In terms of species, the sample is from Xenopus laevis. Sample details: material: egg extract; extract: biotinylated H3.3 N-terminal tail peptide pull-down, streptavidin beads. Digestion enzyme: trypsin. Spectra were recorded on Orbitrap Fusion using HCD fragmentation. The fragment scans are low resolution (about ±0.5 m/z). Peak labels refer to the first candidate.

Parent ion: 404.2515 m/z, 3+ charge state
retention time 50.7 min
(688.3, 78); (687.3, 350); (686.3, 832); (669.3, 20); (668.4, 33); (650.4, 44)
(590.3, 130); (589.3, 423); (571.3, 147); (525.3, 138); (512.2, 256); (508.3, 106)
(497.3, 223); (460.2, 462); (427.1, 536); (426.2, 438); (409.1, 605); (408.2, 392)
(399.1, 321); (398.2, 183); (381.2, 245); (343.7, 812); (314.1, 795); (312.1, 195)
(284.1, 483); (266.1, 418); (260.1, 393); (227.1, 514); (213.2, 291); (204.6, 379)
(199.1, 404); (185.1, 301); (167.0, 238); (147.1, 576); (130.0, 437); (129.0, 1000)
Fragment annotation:
y(1)-H2O 129.0
y(1) 147.1
y(2) 260.1
b(6)^2+ 312.1
y(6)^2+ 343.7
b(4)-H2O 408.2
b(4) 426.2
y(4) 460.2
a(5) 497.3
b(5)-NH3 508.3
b(5) 525.3
y(5)-H2O 571.3
y(5) 589.3
y(5) M+1 590.3
y(6)-H2O 668.4
y(6) 686.3
y(6) M+1 687.3
Candidate peptides:
#1 KLPSVPESLLK [firm]
Modifications: none
Intensity explained: 50%
Bond coverage: 6 of 10
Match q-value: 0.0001
Neutral mass: 1209.733 Da
Residues whose order the peaks leave open: K1-S4, S8-L9